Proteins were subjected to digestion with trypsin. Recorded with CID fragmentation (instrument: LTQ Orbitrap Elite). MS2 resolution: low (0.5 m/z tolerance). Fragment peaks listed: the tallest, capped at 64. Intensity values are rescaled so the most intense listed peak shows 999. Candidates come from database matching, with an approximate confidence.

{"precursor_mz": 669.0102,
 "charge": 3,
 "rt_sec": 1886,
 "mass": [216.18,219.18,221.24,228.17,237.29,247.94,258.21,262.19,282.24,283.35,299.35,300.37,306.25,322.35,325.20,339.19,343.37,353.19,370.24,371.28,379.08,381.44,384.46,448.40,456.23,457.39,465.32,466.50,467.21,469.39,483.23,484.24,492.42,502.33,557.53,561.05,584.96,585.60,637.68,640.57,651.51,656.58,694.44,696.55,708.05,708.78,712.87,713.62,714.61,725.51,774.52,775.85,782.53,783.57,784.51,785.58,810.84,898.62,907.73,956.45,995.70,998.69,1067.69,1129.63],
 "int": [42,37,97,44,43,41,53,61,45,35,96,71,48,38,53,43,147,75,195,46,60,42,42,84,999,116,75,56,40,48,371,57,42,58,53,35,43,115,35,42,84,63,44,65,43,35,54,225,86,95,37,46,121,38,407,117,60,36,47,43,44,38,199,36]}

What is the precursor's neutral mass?
It is 2004.009 Da, since (m/z − 1.00728) × 3 gives that value.

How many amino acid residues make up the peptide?
19 residues long.

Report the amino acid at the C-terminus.
Arginine, R.

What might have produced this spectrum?
SNPAINQGPQTIAQEPPSR [high, 99%]

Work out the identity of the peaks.
262.19 y2; 456.23 y4; 585.60 y5; 713.62 y6; 784.51 y7; 998.69 y9; 299.35 b3; 370.24 b4; 483.23 b5; 725.51 b7; 782.53 b8; 282.24 b3-NH3; 465.32 b5-H2O; 371.28 b4 isotope; 457.39 y4 isotope; 484.24 b5 isotope; 714.61 y6 isotope; 783.57 b8 isotope; 785.58 y7 isotope

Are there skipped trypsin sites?
None present.

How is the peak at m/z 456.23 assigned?
Peak m/z 456.23 -> y4: the last 4 residues (PPSR), charge 1+.

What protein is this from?
Uncharacterized protein NG8 (NG8, O70357), residues 25 to 43.

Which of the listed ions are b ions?
b3, b4, b5, b7 and b8.